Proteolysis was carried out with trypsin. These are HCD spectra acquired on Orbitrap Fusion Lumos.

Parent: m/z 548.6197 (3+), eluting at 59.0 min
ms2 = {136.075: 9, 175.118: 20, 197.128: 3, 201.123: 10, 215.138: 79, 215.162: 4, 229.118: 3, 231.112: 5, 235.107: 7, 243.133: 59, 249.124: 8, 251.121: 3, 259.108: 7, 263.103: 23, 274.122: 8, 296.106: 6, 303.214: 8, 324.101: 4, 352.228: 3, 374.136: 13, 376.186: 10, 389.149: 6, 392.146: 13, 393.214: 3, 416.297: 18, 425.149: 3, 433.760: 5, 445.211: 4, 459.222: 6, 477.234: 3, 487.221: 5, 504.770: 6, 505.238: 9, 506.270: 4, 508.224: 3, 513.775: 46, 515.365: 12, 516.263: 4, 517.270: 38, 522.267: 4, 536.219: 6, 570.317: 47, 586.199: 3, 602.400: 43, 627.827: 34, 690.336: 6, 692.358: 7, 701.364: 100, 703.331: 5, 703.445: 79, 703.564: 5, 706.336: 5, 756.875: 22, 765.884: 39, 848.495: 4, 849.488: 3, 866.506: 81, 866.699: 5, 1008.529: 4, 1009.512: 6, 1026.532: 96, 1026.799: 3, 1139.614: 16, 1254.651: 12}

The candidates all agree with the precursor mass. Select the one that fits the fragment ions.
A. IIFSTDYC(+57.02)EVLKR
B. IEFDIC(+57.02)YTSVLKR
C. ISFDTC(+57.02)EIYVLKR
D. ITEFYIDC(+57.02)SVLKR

B, namely IEFDIC(+57.02)YTSVLKR. Matching the b and y ions to the spectrum gives 5 for A, 19 for B, 6 for C and 7 for D.

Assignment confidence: 0.99
Fragment assignments: 175.118 -> y1+, 303.214 -> y2+, 416.297 -> y3+, 515.365 -> y4+, 602.400 -> y5+, 703.445 -> y6+, 352.228 -> y6++, 866.506 -> y7+, 433.760 -> y7++, 1026.532 -> y8+, 513.775 -> y8++, 1139.614 -> y9+, 570.317 -> y9++, 1254.651 -> y10+, 627.827 -> y10++, 701.364 -> y11++, 765.884 -> y12++, 243.133 -> b2+, 505.238 -> b4+, 848.495 -> y7-H2O+, 849.488 -> y7-NH3+, 1008.529 -> y8-H2O+, 1009.512 -> y8-NH3+, 504.770 -> y8-H2O++, 692.358 -> y11-H2O++, 756.875 -> y12-H2O++, 487.221 -> b4-H2O+, 215.138 -> a2+, 477.234 -> a4+, 201.123 -> internal DI-CO, 229.118 -> internal DI, 235.107 -> internal FD-CO, 263.103 -> internal FD, 274.122 -> internal IC(+57.02), 296.106 -> internal C(+57.02)Y-CO, 324.101 -> internal C(+57.02)Y, 374.136 -> internal EFD-H2O, 376.186 -> internal FDI, 389.149 -> internal DIC(+57.02), 392.146 -> internal EFD, 425.149 -> internal C(+57.02)YT, 536.219 -> internal FDIC(+57.02), 136.075 -> immonium Y